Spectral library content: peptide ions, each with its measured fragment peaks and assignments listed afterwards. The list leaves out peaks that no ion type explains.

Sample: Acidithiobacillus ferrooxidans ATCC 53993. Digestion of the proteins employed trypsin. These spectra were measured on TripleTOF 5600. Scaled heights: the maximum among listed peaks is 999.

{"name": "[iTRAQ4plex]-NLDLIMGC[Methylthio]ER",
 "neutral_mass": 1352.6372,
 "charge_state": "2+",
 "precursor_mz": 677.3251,
 "peaks": {"145.1094": [442, "whole tag"], "175.1176": [297, "y1"], "259.1544": [561, "b1"], "487.2603": [962, "b3"], "510.1893": [355, "y4"], "600.3436": [478, "b4"], "641.2260": [461, "y5"], "713.4319": [321, "b5"], "754.3054": [379, "y6"], "867.3896": [999, "y7"], "982.4293": [522, "y8"], "1095.5009": [659, "y9"], "1353.6376": [912, "prec"]}}
Reliability: 99%